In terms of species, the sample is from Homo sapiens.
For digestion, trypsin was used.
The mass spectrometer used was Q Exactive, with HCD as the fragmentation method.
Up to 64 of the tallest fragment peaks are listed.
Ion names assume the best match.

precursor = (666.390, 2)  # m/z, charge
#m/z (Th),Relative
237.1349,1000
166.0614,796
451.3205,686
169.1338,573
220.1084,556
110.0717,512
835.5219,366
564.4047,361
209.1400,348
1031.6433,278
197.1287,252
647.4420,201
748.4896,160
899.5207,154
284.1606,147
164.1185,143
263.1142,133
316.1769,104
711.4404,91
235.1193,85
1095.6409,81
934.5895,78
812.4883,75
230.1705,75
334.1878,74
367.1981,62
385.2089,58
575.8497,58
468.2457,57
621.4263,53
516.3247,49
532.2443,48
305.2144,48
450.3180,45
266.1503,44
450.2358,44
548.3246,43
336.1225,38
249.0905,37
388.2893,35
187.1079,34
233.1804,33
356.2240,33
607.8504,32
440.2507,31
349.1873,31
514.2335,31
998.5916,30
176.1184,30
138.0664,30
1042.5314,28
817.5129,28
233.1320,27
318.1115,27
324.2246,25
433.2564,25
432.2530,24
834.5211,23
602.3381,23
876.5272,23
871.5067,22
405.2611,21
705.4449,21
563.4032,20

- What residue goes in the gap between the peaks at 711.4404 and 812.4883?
  The gap amounts to 101.0479; the matching residue is threonine (T) at residue mass 101.0477.

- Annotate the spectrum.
  y1 +K[+304.2071] = 451.3205, y2 +I = 564.4047, y3 +M[+15.9949] = 711.4404, y4 +T = 812.4883, y5 +S = 899.5207, y6 +V = 998.5916, y7 +P = 1095.6409, y7^2 = 548.3246, b2 +VH = 237.1349, b3 +P = 334.1878, b4 +V = 433.2564, y3-CH4SO = 647.4420, y4-CH4SO = 748.4896, y5-CH4SO = 835.5219, y6-CH4SO = 934.5895, y7-CH4SO = 1031.6433, y7-CH4SO^2 = 516.3247, y8-H2O^2 = 607.8504, b3-H2O = 316.1769, a2 = 209.1400, a4 = 405.2611, internal-PV-CO = 169.1338, internal-VS = 187.1079, internal-PV = 197.1287, internal-HP = 235.1193, internal-TM[+15.9949] = 249.0905, internal-PVS-H2O = 266.1503, internal-PVS = 284.1606, internal-STM[+15.9949]-H2O = 318.1115, internal-STM[+15.9949] = 336.1225, internal-PVST = 385.2089, internal-PVSTM[+15.9949] = 532.2443, imm H = 110.0717, cleaved tag = 305.2144

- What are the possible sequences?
  VHPVSTM[+15.9949]IK[+304.2071]
P(correct): 99%

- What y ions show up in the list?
  y1, y2, y3, y4, y5, y6 and y7.